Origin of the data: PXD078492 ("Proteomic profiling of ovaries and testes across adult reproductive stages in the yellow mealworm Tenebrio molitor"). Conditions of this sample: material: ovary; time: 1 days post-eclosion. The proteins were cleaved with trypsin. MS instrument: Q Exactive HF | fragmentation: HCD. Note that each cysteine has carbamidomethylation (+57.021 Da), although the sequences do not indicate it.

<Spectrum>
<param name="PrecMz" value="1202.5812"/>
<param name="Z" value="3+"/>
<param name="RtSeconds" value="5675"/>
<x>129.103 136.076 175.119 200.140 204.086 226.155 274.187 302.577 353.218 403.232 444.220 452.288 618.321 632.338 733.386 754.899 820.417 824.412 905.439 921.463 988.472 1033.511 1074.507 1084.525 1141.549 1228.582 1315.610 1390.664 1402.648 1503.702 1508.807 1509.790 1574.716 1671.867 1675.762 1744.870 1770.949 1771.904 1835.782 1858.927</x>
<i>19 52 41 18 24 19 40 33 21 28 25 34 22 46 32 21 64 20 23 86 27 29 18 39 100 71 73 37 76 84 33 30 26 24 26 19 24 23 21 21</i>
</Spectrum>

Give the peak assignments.
a2 129.103, imm. Y 136.076, y1 175.119, int PK 226.155, y2 274.187, b4-H2O 353.218, y3 403.232, b5-H2O 452.288, y6 632.338, y7 733.386, b15 2+ 754.899, y8 820.417, y9 921.463, y10 1084.525, y11 1141.549, y12 1228.582, y13 1315.610, y14 1402.648, y15 1503.702, b15 1508.807, y16 1574.716, b16 1671.867, y17 1675.762, b17 1770.949, y18 1835.782

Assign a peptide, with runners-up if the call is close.
GVLTVQSPKPEDSGLYVCTATSSSGYTSTGTAEVR (near certain, 99%)

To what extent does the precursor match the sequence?
Calculated m/z 1202.5807 implies an error of +0.4 ppm.

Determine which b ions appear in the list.
b15, b16 and b17.

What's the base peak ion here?
m/z 1141.549, ion y11, the last 11 residues (GYTSTGTAEVR), charge 1+.

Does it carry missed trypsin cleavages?
Count: 0.